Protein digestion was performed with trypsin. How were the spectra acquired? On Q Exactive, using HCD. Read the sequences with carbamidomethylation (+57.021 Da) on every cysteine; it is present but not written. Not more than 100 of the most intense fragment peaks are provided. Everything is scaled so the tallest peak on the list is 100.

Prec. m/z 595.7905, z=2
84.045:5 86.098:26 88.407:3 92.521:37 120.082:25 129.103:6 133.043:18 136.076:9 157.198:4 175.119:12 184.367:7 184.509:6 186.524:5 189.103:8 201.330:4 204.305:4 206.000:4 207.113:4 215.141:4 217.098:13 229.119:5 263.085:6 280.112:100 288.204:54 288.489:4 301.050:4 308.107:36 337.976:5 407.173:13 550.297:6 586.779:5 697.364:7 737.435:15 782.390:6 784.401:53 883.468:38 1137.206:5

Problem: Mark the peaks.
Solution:
| m/z | ion |
|---|---|
| 175.119 | y1 |
| 288.204 | y2 |
| 550.297 | y4 |
| 697.364 | y5 |
| 784.401 | y6 |
| 883.468 | y7 |
| 308.107 | b2 |
| 407.173 | b3 |
| 133.043 | a1 |
| 280.112 | a2 |
| 586.779 | precursor-H2O++ |
| 229.119 | internal DL |
| 86.098 | imm L/I |
| 120.082 | imm F |

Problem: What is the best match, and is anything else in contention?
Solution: {"CFVSFFDLR": "firm, 99%"}

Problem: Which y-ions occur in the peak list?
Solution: y1, y2, y4, y5, y6 and y7.

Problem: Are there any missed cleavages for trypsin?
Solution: None present.

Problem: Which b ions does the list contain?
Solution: b2 and b3.